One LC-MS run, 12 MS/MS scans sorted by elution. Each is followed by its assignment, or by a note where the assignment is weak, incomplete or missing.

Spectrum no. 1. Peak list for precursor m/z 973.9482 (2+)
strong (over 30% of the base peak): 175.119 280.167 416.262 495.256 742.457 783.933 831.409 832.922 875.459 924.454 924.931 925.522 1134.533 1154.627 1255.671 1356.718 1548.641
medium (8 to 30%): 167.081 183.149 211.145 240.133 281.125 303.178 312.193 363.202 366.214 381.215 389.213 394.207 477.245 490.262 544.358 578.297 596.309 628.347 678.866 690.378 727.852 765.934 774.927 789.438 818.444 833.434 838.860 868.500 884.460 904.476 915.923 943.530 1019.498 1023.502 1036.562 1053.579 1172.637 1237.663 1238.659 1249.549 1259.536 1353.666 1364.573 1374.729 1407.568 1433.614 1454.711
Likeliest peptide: GGS[Phospho]PLTTTQGGS[Phospho]PTKLQR selected as M+1 [almost certain]
Peak assignments: y1 175.119; int. PL-CO 183.149; int. PL 211.145; b4-H3PO4 281.125; y2 303.178; int. PLT 312.193; b5-H3PO4 394.207; y3 416.262; b6-H3PO4 495.256; y4 544.358; b7-H3PO4 596.309; y12-H3PO4(2+) 628.347; y13-H3PO4(2+) 678.866; y13(2+) 727.852; y6 742.457; y15-H3PO4(2+) 783.933; y15(2+) 832.922; y8-H3PO4 868.500; precursor-H3PO4(2+) 924.454; y9-H3PO4 925.522; y9 1023.502; y10-H3PO4 1053.579; y10-NH3 1134.533; y11-H3PO4 1154.627; y12-H3PO4 1255.671; y12 1353.666; y13-H3PO4 1356.718; y13 1454.711

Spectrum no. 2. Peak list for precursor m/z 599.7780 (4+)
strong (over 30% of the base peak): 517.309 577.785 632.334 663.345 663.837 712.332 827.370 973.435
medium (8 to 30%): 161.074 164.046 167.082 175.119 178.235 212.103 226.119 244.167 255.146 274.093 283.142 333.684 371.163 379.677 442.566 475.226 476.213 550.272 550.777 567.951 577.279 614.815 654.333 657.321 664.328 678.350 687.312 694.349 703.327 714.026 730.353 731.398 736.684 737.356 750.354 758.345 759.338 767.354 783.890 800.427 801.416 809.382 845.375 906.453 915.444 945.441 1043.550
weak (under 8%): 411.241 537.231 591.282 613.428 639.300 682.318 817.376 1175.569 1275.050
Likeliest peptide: GMMRPNASQPGGAKDS[Phospho]VN[Deamidated]GTLAR [highly likely]
Peak assignments: a2 161.074; y1 175.119; int. PN 212.103; int. QP 226.119; int. PNA 283.142; b7-NH3(2+) 371.163; b7(2+) 379.677; y14(3+) 475.226; b4 476.213; y5 517.309; y13-H3PO4(2+) 614.815; y6 632.334; y14-H3PO4(2+) 663.345; b6 687.312; y14-H2O(2+) 703.327; y14(2+) 712.332; a7 730.353; y7 731.398; y21(3+) 736.684; b7 758.345; y15-H2O(2+) 767.354; y8-H3PO4 800.427; a8 817.376; b8-H2O 827.370; b8 845.375; y9-H3PO4 915.444; a9 945.441; b9 973.435; y10-H3PO4 1043.550

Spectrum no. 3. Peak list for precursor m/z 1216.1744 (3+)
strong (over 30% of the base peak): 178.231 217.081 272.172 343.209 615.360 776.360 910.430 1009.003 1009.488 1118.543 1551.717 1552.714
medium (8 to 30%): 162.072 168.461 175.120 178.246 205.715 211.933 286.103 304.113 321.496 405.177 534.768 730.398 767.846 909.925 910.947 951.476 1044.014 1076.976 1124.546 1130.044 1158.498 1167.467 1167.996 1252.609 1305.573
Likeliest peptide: TDSFSNTASS[Phospho]PDATS[Phospho]PTGPLPSDQHQEDSGKAPR selected as M+1 [less likely] or TDSFSNTAS[Phospho]SPDATS[Phospho]PTGPLPSDQHQEDSGKAPR selected as M+1 [less likely] or TDSFSNTAS[Phospho]S[Phospho]PDATSPTGPLPSDQHQEDSGKAPR selected as M+1 [less likely] or TDSFSNTASS[Phospho]PDAT[Phospho]SPTGPLPSDQHQEDSGKAPR selected as M+1 [less likely]
Peak assignments (first sequence): y1 175.120; b2 217.081; y2 272.172; b3-H2O 286.103; b3 304.113; y3 343.209; y6 615.360; y7 730.398; y14-NH3(2+) 767.846; y14(2+) 776.360; y17(2+) 909.925; y17(2+) iso1 910.430; y18-H2O(2+) 951.476; y19(2+) 1009.003; y10 1124.546; y11 1252.609; y14 1551.717; y14 iso1 1552.714

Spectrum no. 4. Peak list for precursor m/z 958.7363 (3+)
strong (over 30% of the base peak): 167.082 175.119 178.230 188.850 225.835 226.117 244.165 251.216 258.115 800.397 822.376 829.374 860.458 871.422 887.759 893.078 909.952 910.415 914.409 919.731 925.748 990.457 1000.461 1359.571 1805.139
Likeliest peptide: RSPQGSSES[Phospho]TSSDKEDDEATDYVFR selected as M+1 [less likely] or RSPQGSSESTSS[Phospho]DKEDDEATDYVFR selected as M+1 [less likely] or RSPQGSSESTS[Phospho]SDKEDDEATDYVFR selected as M+1 [less likely] or RSPQGSSEST[Phospho]SSDKEDDEATDYVFR selected as M+1 [less likely]
Peak assignments (first sequence): y1 175.119; y6 800.397; b8 829.374; y7 871.422; precursor-H3PO4(3+) 925.748; y8 1000.461; y11 1359.571

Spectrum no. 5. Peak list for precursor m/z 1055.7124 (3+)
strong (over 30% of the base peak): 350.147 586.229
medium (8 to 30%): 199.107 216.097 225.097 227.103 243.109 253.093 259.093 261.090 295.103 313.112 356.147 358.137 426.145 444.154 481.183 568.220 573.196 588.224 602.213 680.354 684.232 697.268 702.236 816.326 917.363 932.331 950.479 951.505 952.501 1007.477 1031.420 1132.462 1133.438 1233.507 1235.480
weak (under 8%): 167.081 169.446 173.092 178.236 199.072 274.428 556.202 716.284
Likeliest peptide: ENS[Phospho]MEEPEEMDSQDAETTNTTEPMDHS selected as M+1 [about even] or ENSMEEPEEMDS[Phospho]QDAETTNTTEPMDHS selected as M+1 [about even]
Peak assignments (first sequence): int. EP-CO 199.107; a2 216.097; y2-H2O 225.097; int. EP 227.103; y2 243.109; int. DH 253.093; int. EE 259.093; int. ME 261.090; b3-H3PO4 313.112; int. EEP 356.147; y3 358.137; b4-H3PO4 444.154; y5-H2O 568.220; b5-H3PO4 573.196; y5 586.229; int. PEEMD 602.213; y6-H2O 697.268; b6-H3PO4 702.236; y7 816.326; y8 917.363; y9 1031.420; y10 1132.462; y11 1233.507

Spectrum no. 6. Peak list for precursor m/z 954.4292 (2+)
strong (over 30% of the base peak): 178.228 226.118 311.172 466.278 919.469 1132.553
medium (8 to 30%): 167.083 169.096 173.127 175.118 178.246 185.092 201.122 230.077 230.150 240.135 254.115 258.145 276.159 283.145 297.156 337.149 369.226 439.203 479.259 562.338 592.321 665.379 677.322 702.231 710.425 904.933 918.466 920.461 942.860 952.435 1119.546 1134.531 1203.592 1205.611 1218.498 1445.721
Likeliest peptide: DNFTKAPS[Phospho]WDAGAPPPR selected as M+1 [highly likely]
Peak assignments: y1 175.118; int. GAP 226.118; b2 230.077; int. AGAP 297.156; y3 369.226; y4 466.278; y7 665.379; b6 677.322; precursor-H3PO4(2+) 904.933; y11-H3PO4 1132.553; y12-H3PO4 1203.592

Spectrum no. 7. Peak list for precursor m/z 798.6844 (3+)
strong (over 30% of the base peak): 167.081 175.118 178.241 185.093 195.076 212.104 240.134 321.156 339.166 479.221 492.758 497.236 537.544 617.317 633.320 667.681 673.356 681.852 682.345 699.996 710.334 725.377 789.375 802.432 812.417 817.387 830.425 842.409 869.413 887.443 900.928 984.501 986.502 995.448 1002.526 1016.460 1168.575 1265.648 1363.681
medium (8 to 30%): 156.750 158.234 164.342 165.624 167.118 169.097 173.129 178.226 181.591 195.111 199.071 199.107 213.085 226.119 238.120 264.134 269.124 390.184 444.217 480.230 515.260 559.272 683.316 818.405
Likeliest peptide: AS[Phospho]PTGTPGTT[Phospho]PPPSPGGGVGGAAWR selected as M+1 [less likely] or ASPTGT[Phospho]PGTT[Phospho]PPPSPGGGVGGAAWR selected as M+1 [less likely] or AS[Phospho]PTGTPGT[Phospho]TPPPSPGGGVGGAAWR selected as M+1 [less likely] or ASPTGT[Phospho]PGT[Phospho]TPPPSPGGGVGGAAWR selected as M+1 [less likely]
Peak assignments (first sequence): y1 175.118; int. PGG 212.104; b3-H3PO4 238.120; int. PGGG 269.124; b4-H3PO4 339.166; y11(2+) 492.758; b6-H3PO4 497.236; y6 617.317; y14(2+) 633.320; y15(2+) 681.852; y9 830.425; y10 887.443; y11 984.501; y13 1168.575; y14 1265.648

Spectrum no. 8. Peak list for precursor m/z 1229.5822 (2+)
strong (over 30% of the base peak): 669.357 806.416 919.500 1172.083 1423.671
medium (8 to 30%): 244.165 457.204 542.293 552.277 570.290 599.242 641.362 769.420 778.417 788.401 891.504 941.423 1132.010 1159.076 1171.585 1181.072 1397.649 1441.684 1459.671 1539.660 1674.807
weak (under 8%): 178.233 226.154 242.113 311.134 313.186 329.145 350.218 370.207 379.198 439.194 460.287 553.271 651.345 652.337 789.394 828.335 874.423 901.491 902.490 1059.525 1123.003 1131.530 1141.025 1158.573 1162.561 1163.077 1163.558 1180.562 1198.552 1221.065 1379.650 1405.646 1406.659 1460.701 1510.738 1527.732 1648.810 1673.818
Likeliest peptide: PGSSQLVHIPEETQENISTS[Phospho]PK [highly likely]
Peak assignments: y2-H2O 226.154; b3 242.113; y2 244.165; b4-H2O 311.134; y3-H3PO4 313.186; b4 329.145; int. LVH 350.218; b5-H2O 439.194; b5 457.204; a6 542.293; b6-H2O 552.277; b6 570.290; y5 599.242; a7 641.362; b7-H2O 651.345; b7-NH3 652.337; b7 669.357; a8 778.417; b8-H2O 788.401; b8-NH3 789.394; b8 806.416; a9 891.504; b9-H2O 901.491; b9-H2O iso1 902.490; b9 919.500; precursor-NH3(2+) 1221.065; y13-H3PO4 1441.684; y13 1539.660

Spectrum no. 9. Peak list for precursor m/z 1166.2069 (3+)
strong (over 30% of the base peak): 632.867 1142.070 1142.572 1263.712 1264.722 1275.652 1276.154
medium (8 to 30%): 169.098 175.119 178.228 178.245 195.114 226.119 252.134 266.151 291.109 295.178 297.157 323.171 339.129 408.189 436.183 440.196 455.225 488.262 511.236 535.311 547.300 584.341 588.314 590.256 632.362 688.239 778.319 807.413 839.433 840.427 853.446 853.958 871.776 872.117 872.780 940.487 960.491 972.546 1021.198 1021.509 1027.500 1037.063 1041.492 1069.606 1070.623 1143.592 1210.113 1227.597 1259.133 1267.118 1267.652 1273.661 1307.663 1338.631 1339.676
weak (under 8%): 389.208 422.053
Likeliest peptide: FPVREDLS[Phospho]DVT[Phospho]DEDTGPAQPPPPSKLPGAFR selected as M+1 [less likely] or FPVREDLS[Phospho]DVTDEDT[Phospho]GPAQPPPPSKLPGAFR selected as M+1 [less likely]
Peak assignments (first sequence): y1 175.119; y10(2+) 535.311; y5 547.300; y12(2+) 632.362; y12(2+) iso1 632.867; b7-H2O 839.433; b7-NH3 840.427; y9 972.546; b9-H3PO4 1041.492; y10 1069.606; y12 1263.712; y12 iso1 1264.722

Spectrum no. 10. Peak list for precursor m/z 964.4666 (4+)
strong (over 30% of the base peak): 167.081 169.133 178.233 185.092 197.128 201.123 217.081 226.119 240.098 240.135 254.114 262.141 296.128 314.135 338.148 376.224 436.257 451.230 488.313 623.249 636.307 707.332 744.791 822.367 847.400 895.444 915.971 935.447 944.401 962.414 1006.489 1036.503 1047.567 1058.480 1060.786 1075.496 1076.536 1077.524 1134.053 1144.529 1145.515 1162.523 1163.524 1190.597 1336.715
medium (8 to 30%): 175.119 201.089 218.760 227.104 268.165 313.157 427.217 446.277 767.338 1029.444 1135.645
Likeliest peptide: AEHIC[Carbamidomethyl]TYSLSPSELPVASVEKDS[Phospho]PESPFEVIIDK selected as M+1 [less likely] or AEHIC[Carbamidomethyl]TYSLSPS[Phospho]ELPVASVEKDSPESPFEVIIDK selected as M+1 [less likely] or AEHIC[Carbamidomethyl]TYSLSPSELPVAS[Phospho]VEKDSPESPFEVIIDK selected as M+1 [less likely] or AEHIC[Carbamidomethyl]TYSLSPSELPVASVEKDSPES[Phospho]PFEVIIDK selected as M+1 [less likely]
Peak assignments (first sequence): b2 201.089; b4(2+) 226.119; y2 262.141; int. PVA 268.165; int. PSE-H2O 296.128; int. PSE 314.135; b3 338.148; b4 451.230; y4 488.313; b8-H2O 944.401; b8 962.414; y9 1047.567; b9 1075.496; b10-H2O 1144.529; b10 1162.523; b10 iso1 1163.524

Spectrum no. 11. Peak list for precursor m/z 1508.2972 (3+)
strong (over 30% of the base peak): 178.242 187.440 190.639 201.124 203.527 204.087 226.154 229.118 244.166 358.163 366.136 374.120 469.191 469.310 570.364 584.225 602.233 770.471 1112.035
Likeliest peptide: no confident match

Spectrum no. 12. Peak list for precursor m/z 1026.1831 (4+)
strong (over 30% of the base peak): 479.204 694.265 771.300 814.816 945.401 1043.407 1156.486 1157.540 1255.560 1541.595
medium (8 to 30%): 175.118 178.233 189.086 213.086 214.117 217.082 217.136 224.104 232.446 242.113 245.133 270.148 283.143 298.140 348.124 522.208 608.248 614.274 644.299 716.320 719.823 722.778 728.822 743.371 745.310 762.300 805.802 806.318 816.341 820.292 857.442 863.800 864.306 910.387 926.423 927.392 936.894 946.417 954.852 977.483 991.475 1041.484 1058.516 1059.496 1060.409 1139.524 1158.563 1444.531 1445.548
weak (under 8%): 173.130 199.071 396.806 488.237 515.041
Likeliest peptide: TETRSS[Phospho]VSDLVNSLTSEMLMLSPGS[Phospho]EEDEAHEGC[Carbamidomethyl]SR selected as M+1 [less likely] or TETRS[Phospho]SVSDLVNSLTSEMLMLSPGS[Phospho]EEDEAHEGC[Carbamidomethyl]SR selected as M+1 [less likely] or TET[Phospho]RSSVSDLVNSLTSEMLMLSPGS[Phospho]EEDEAHEGC[Carbamidomethyl]SR selected as M+1 [less likely] or T[Phospho]ETRSSVSDLVNSLTSEMLMLSPGS[Phospho]EEDEAHEGC[Carbamidomethyl]SR selected as M+1 [less likely]
Peak assignments (first sequence): y1 175.118; int. TS 189.086; int. SE-H2O 199.071; b2-H2O 213.086; int. VN 214.117; int. SE 217.082; int. ML-CO 217.136; int. SPG-H2O 224.104; int. SPG 242.113; int. ML 245.133; int. SEM 348.124; y4 479.204; b4 488.237; b9(2+) 522.208; y5 608.248; b6-H3PO4 644.299; y12-H3PO4(2+) 694.265; b13-H2O(2+) 719.823; y13-H3PO4(2+) 722.778; b13(2+) 728.822; b7-H3PO4 743.371; y6 745.310; y14-H3PO4(2+) 771.300; y15-H3PO4(2+) 814.816; y7 816.341; y14(2+) 820.292; y15(2+) 863.800; y15(2+) iso1 864.306; y8-H2O 927.392; y17-H3PO4(2+) 936.894; y8 945.401; b9 1043.407; b10-H3PO4 1058.516; y9 1060.409; b10 1156.486; b11 1255.560; y13-H3PO4 1444.531; y14-H3PO4 1541.595

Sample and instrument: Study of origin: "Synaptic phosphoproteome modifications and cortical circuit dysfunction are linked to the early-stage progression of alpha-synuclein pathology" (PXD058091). Organism of origin: Mus musculus. Sample conditions: strain: C57; material: sensorimotor cortex homogenate; treatment: monomeric alpha-synuclein (control); time: 3 months post-injection; extract: phosphopeptide enrichment (PolyMAC). The digest was prepared with trypsin. Fragmentation: HCD; instrument: Orbitrap Fusion Lumos.